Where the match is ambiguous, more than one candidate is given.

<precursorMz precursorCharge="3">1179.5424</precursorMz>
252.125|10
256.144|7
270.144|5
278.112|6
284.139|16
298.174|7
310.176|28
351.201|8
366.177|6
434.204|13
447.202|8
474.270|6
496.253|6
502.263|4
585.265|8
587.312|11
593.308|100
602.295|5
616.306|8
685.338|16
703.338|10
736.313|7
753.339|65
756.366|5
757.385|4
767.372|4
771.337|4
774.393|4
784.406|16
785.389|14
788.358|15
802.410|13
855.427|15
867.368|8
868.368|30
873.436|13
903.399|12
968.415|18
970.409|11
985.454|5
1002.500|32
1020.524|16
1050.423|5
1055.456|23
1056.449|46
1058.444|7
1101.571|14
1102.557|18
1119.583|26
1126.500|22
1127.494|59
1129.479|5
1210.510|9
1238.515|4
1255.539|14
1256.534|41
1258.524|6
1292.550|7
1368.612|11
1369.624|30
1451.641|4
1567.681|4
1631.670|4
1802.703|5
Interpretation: VGYNPATVAFVPISGFN(+0.98)GDNM(+15.99)LEASTNC(+57.02)PWYK 55%; or VGYNPATVAFVPISGFNGDNM(+15.99)LEASTN(+0.98)C(+57.02)PWYK 30%; or VGYNPATVAFVPISGFNGDN(+0.98)M(+15.99)LEASTNC(+57.02)PWYK 10%
Source protein: Elongation factor 1-alpha (TEF, Q09069) | Protein positions: 180-211 | Neutral mass: 3535.605 Da
Peak assignments under the best match: y2 +YK at 310.176; y3 +W at 496.253; y4 +P at 593.308; y5 +C(+57.02) at 753.339; y6 +N at 867.368; y7 +T at 968.415; y8 +S at 1055.456; y9 +A at 1126.500; y10 +E at 1255.539; y11 +L at 1368.612; b4 at 434.204; b6 +PA at 602.295; b7 +T at 703.338; b8 +V at 802.410; b9 +A at 873.436; b10 +F at 1020.524; b11 +V at 1119.583; y5-NH3 at 736.313; y10-NH3 at 1238.515; b6-NH3 at 585.265; b7-H2O at 685.338; b8-H2O at 784.406; b8-NH3 at 785.389; b9-H2O at 855.427; b10-H2O at 1002.500; b11-H2O at 1101.571; b11-NH3 at 1102.557; int(PW-CO) at 256.144; int(PAT) at 270.144; int(YN) at 278.112; int(PW) at 284.139; int(PIS) at 298.174; int(PWY) at 447.202; int(PISGF) at 502.263

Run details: Source species: Sordaria macrospora. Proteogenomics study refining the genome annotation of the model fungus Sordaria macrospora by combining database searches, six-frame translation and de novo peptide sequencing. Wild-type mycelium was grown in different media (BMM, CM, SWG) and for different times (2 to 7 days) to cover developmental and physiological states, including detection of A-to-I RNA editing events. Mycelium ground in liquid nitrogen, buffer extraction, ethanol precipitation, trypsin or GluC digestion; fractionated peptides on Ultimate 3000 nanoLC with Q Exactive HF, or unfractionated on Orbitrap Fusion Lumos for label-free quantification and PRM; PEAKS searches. Sample details: strain: R19027 (wild type); genotype: wild type; genome: PRJNA391581; material: mycelium; time: 7 days; medium: BMM liquid medium; method: trypsin digestion, pH 8. Proteins were cut into peptides with trypsin.